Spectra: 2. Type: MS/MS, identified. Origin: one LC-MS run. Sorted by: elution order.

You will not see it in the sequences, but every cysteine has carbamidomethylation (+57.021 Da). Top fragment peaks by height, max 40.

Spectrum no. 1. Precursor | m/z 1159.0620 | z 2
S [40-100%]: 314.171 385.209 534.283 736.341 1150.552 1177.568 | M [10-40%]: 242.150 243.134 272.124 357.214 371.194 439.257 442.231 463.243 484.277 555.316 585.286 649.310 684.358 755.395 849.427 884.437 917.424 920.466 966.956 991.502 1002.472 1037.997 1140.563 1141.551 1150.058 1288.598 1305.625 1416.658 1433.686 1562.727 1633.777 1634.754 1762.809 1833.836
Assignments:
ion	m/z
y(3) +RCK	463.243
y(4) +A	534.283
y(5) +D	649.310
y(6) +S	736.341
y(7) +L	849.427
y(8) +A	920.466
y(9) +A	991.502
y(11) +GE	1177.568
y(12) +Q	1305.625
y(13) +Q	1433.686
y(14) +E	1562.727
y(15) +A	1633.777
y(16) +E	1762.809
y(17) +A	1833.836
y(17)^2	917.424
y(18)^2 +V	966.956
y(19)^2 +A	1002.472
y(20)^2 +A	1037.997
b(2) +LE	243.134
b(3) +A	314.171
b(4) +A	385.209
b(5) +V	484.277
b(6) +A	555.316
b(7) +E	684.358
b(8) +A	755.395
b(9) +E	884.437
b(11) +QQ	1140.563
y(12)-NH3	1288.598
y(13)-NH3	1416.658
a(4)	357.214
precursor-H2O^2	1150.058
precursor-NH3^2	1150.552
int(AAV)	242.150
int(EAA)	272.124
int(EAAV)	371.194
Best match: LEAAVAEAEQQGEAALSDARCK
Estimated confidence: almost certain
Lower-ranked matches: none close
Elemental formula: C94H157N29O37S; Precursor mass error: +3.4 ppm; Source protein: Keratin, type II cuticular Hb5 (KRT85, P78386)

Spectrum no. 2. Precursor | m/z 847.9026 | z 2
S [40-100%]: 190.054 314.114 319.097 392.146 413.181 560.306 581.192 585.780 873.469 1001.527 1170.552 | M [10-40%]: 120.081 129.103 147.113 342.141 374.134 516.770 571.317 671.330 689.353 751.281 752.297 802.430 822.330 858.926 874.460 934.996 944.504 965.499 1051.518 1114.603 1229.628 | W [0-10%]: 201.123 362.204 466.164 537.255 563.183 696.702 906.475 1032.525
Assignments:
ion	m/z
y(1) +K	147.113
y(3) +SQ	362.204
y(5) +PT	560.306
y(6) +E	689.353
y(7) +L	802.430
y(8) +A	873.469
y(9) +A	944.504
y(10) +G	1001.527
y(11) +L	1114.603
y(12) +D	1229.628
b(1) +[+42.0106]-M[+15.9949]	190.054
b(2) +E	319.097
b(3) +F	466.164
b(4) +D	581.192
b(7) +LGA	822.330
y(1)-H2O	129.103
y(6)-H2O	671.330
b(4)-H2O	563.183
int(EFD-H2O)	374.134
int(EFD)	392.146
Imm-F	120.081
Best match: [+42.0106]-M[+15.9949]EFDLGAALEPTSQK
Estimated confidence: almost certain
Lower-ranked matches: none close
Elemental formula: C73H115N17O27S; Precursor mass error: +2.2 ppm; Source protein: Immortalization up-regulated protein (IMUP, Q9GZP8)

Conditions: This sample is of Homo sapiens origin. Proteomes of microdissected cells from formalin-fixed paraffin-embedded human colorectal normal mucosa, adenoma and cancer were compared. The design supports comparison of disease groups across patients, with several runs per patient sample. Experimental condition: material: colorectal tissue, microdissected cells (FFPE); clinical group: cancer. The proteins had been digested by trypsin. Fragmented using HCD.